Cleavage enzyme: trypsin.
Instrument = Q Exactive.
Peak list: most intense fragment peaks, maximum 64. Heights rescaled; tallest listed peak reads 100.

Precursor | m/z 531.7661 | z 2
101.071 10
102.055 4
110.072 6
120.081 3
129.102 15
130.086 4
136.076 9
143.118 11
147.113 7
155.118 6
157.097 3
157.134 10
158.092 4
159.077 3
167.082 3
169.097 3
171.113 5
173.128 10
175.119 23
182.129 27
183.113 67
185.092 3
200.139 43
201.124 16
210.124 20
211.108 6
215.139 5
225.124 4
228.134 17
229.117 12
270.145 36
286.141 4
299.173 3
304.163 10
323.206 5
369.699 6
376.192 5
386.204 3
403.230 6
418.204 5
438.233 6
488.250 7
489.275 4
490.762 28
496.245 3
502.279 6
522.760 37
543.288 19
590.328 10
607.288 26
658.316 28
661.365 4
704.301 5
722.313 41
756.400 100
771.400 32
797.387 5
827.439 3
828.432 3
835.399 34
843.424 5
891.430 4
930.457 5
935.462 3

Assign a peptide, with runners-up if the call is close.
QVIDGM[+15.9949]VER - 99%

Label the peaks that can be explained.
101.071 (a1); 102.055 (Imm-E); 158.092 (y1-NH3); 175.119 (y1); 200.139 (a2); 210.124 (b2-H2O); 211.108 (b2-NH3); 228.134 (b2); 286.141 (IDG internal); 304.163 (y2); 323.206 (b3-H2O); 386.204 (y3-NH3); 403.230 (y3); 418.204 (y7^2); 438.233 (b4-H2O); 496.245 (b5-NH3); 522.760 (precursor-H2O^2); 543.288 (y5-CH4SO); 607.288 (y5); 658.316 (y6-CH4SO); 704.301 (y6-H2O); 722.313 (y6); 771.400 (y7-CH4SO); 835.399 (y7)

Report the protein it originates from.
Acetoacetyl-CoA reductase (phbB-1, A0AAW9D088, Burkholderia thailandensis), residues 122 to 130.